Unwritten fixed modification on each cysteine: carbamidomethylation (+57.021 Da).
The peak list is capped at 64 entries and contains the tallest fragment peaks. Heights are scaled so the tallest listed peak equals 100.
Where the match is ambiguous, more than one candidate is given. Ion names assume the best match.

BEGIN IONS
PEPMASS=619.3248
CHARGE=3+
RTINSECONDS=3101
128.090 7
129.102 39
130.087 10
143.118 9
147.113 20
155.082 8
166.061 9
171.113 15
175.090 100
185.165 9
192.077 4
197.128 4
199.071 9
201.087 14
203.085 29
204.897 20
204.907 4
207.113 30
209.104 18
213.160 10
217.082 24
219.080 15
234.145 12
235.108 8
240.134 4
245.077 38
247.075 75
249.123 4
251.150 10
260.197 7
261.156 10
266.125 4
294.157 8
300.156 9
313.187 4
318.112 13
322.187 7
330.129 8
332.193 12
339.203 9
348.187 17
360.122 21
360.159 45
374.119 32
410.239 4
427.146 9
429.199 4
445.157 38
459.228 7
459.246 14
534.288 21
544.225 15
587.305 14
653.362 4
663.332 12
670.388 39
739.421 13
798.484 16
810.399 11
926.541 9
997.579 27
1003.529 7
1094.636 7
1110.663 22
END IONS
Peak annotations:
147.113,y1 +K
261.156,y2 +N
332.193,y3 +A
670.388,y6 +PLQ
798.484,y7 +K
926.541,y8 +Q
997.579,y9 +A
1110.663,y10 +I
203.085,b2 +AM
318.112,b3 +D
129.102,y1-H2O
130.087,y1-NH3
653.362,y6-NH3
175.090,a2
300.156,int(EAV)
313.187,int(IAQ)
330.129,int(EEA)
339.203,int(PLQ)
374.119,int(DEE)
410.239,int(PLQA)
429.199,int(EEAV)
445.157,int(DEEA)
Putative peptide: AMDEEAVIAQKPLQANK 99%
Calculated mass: 1854.9509 Da
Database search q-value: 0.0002
Neutral mass: 1854.953 Da
Order not shown by the fragments: A1-M2, E4-V7, P12-Q14

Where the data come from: Proteolysis: trypsin. Recorded on Q Exactive.